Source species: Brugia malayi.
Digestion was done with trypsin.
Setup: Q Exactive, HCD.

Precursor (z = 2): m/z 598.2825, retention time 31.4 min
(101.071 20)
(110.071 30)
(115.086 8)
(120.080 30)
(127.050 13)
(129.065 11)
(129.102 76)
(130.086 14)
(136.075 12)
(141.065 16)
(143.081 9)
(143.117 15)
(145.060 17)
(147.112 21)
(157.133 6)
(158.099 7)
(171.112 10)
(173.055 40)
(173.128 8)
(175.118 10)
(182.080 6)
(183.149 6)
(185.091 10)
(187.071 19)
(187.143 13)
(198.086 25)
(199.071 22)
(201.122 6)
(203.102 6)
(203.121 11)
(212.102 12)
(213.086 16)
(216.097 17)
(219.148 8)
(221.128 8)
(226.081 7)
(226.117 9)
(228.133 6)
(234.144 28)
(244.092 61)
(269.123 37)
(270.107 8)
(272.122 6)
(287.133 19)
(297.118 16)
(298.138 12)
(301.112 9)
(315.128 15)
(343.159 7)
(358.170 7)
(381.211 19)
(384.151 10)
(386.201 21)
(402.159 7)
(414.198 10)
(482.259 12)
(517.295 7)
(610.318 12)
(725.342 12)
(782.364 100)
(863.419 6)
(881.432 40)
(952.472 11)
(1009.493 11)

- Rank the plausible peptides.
  AN[+0.9840]GAVGDQTFSK [confident]

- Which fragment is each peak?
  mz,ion
101.071,imm Q
120.080,imm F
129.065,int GA
129.102,y1-H2O
130.086,y1-NH3
143.117,int AV-CO
145.060,int N[+0.9840]G-CO
147.112,y1
171.112,int AV
173.055,int N[+0.9840]G
187.071,b2
216.097,a3
226.081,b3-H2O
228.133,int GAV
234.144,y2
244.092,b3
272.122,int VGD
287.133,a4
297.118,b4-H2O
301.112,int GDQ
315.128,b4
343.159,int N[+0.9840]GAV
381.211,y3
386.201,a5
402.159,int GDQT
414.198,b5
482.259,y4
610.318,y5
725.342,y6
782.364,y7
863.419,y8-H2O
881.432,y8
952.472,y9
1009.493,y10

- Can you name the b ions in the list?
  b2, b3, b4 and b5.